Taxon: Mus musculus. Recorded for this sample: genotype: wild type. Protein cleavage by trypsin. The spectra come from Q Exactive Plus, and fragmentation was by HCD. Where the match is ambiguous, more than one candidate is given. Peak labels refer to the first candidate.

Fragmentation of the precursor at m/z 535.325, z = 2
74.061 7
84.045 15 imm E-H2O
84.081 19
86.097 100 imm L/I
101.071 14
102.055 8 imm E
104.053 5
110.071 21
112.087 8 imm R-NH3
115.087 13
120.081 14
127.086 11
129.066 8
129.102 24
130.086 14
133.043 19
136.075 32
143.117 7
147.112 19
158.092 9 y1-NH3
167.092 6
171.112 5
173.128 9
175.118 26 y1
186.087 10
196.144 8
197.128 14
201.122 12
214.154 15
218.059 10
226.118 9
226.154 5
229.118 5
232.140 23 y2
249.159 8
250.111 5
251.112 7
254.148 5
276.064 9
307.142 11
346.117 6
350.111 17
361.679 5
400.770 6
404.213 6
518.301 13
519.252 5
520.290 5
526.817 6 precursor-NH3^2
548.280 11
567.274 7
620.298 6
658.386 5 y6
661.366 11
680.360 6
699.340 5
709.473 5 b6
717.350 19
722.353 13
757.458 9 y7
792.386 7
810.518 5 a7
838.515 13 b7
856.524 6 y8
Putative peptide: [Carbamidomethyl]-RVVLLAEGR
Probability: 0.80
Precursor neutral mass: 1068.635 Da